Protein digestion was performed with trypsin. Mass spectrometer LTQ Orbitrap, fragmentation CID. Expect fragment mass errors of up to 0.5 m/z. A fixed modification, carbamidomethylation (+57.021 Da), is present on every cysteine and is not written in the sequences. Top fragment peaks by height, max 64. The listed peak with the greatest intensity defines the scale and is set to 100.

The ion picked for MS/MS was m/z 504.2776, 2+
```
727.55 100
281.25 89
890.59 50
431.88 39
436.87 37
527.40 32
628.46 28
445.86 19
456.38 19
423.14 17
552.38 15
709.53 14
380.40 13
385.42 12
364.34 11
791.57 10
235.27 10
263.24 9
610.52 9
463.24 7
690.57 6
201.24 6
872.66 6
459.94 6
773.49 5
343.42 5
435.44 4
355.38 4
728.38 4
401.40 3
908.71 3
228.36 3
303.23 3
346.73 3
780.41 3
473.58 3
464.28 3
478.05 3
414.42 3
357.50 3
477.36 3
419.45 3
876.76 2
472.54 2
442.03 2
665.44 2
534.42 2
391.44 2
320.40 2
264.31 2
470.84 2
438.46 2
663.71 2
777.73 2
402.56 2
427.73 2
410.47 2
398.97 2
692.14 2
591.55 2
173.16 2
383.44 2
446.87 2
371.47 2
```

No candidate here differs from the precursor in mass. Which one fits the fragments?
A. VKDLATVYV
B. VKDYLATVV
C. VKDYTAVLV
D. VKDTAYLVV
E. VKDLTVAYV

Selected: A, VKDLATVYV. Compare the matched b and y ions: 16 for A, 9 for B, 9 for C, 8 for D and 12 for E.

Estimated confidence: high
Matched peaks: b2 (228.36), y2-H2O (263.24), y2 (281.25), b3 (343.42), b7^2 (364.34), y3 (380.40), b8^2 or y8-H2O^2 (445.86), b4 (456.38), b5 (527.40), y5-H2O (534.42), y5 (552.38), b6-H2O (610.52), b6 (628.46), y6 (665.44), b7-H2O (709.53), b7 (727.55), b7 13C (728.38), y7 (780.41), b8-H2O (872.66), b8 (890.59), y8 (908.71)